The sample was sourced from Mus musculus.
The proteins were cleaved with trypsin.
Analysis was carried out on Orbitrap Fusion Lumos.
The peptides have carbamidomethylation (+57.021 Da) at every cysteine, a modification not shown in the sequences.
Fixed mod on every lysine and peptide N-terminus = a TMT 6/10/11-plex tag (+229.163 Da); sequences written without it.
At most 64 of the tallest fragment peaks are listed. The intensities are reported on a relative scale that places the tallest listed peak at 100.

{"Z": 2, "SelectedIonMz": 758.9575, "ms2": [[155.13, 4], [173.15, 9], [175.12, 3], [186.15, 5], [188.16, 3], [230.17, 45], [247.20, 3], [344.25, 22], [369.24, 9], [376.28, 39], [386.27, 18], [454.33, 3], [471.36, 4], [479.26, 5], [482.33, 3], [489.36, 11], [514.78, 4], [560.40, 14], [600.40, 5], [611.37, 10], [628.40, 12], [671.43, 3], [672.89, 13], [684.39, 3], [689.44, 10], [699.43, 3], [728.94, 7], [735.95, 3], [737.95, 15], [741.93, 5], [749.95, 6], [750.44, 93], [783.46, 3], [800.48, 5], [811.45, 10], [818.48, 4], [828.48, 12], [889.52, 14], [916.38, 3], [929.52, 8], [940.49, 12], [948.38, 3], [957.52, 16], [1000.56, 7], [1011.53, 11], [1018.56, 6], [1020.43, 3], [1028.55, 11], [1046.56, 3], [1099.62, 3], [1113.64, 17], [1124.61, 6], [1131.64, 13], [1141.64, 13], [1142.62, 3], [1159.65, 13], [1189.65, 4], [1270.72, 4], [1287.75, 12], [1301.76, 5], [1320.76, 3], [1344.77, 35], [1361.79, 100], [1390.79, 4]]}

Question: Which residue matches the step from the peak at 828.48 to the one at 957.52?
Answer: Here the gap is 129.04, a match for glutamate (E) with its residue mass of 129.04.

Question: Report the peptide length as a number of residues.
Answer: Residues: 9.

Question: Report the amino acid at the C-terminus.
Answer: K, lysine.

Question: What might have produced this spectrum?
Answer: RIEAEEAIK
P(correct): 0.99

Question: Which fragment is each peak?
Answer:
376.28	y1
489.36	y2
560.40	y3
689.44	y4
818.48	y5
889.52	y6
1018.56	y7
1131.64	y8
386.27	b1
628.40	b3
699.43	b4
828.48	b5
957.52	b6
479.26	b6++
1028.55	b7
514.78	b7++
1141.64	b8
671.43	y4-H2O
1000.56	y7-H2O
482.33	b2-NH3
611.37	b3-NH3
811.45	b5-NH3
940.49	b6-NH3
1011.53	b7-NH3
1124.61	b8-NH3
471.36	a2
600.40	a3
800.48	a5
929.52	a6
1113.64	a8
749.95	prec-H2O++
750.44	prec-NH3++
230.17	whole tag

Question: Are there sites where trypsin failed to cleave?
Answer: Missed sites: 1, after R1.

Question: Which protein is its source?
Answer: ELAV-like protein 4 (Elavl4, Q61701), residues 188 to 196 (shared; other genes: 2).